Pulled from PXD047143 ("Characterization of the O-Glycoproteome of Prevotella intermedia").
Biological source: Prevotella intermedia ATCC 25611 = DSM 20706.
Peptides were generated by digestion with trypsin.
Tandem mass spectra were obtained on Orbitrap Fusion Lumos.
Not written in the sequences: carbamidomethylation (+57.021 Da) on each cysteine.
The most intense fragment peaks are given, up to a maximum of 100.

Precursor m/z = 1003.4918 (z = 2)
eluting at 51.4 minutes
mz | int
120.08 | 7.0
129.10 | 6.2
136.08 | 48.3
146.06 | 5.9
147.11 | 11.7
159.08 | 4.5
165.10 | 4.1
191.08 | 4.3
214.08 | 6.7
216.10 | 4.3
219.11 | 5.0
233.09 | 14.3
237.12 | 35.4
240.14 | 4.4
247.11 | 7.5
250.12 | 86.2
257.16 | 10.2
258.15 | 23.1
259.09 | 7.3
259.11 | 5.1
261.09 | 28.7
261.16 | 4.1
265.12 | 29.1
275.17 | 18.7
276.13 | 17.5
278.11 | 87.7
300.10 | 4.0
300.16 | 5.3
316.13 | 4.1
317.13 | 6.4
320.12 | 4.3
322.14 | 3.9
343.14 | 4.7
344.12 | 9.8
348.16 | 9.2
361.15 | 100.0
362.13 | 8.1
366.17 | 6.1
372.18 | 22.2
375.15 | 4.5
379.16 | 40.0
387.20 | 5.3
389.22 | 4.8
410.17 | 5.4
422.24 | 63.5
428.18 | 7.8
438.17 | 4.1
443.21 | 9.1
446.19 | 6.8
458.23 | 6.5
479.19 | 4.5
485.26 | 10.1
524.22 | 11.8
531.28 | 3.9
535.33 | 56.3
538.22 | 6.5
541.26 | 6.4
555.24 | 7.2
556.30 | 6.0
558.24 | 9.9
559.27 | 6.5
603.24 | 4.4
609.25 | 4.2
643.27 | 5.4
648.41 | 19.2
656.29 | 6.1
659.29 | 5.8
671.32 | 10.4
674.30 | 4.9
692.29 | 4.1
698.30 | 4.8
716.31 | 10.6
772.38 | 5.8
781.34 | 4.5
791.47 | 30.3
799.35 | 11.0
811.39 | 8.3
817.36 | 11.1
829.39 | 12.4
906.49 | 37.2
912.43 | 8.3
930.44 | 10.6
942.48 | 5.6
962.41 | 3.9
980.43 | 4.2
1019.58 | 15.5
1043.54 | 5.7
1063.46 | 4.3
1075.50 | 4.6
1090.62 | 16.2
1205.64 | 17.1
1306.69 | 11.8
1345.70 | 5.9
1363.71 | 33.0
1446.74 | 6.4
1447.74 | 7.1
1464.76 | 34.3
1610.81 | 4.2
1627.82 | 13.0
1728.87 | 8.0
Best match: NYTYTGTDAIDE[Methyl]IIFQK
Probability: 0.45
Could also be: NYTYTGTDAIDE[Methyl]ILFQK (0.45)
I/L variants: identical fragment masses.
Neutral mass: 2004.969 Da
Interpreted peaks under the best match: b3-H2O (361.15), b2 (278.11), a2 (250.12), y3 (422.24), y4 (535.33), Y immonium (136.08), b3 (379.16), y7 (906.49), internal YT-CO (237.12), y13 (1464.76), y12 (1363.71), y6 (791.47), internal YT (265.12), b2-NH3 (261.09), y2-NH3 (258.15), internal IDE[Methyl] (372.18), y5 (648.41), y2 (275.17), internal FQ (276.13), y10 (1205.64), y9 (1090.62), y8 (1019.58), y14 (1627.82), b4-H2O (524.22), y11 (1306.69), y1 (147.11), y2-H2O (257.16), internal IDE[Methyl]I (485.26), internal TYT-H2O (348.16), internal AIDE[Methyl] (443.21), b3-NH3 (362.13), y15 (1728.87), internal YTY (428.18), internal YT-H2O (247.11), internal DE[Methyl] (259.09), y13-NH3 (1447.74), F immonium (120.08), y13-H2O (1446.74), y1-H2O (129.10), internal TYT (366.17), y12-H2O (1345.70), internal YTY-H2O (410.17), b5 (643.27), internal DAI (300.16), internal IFQ (389.22), internal TG (159.08), internal TGTD (375.15), internal IF (261.16), internal YTG (322.14)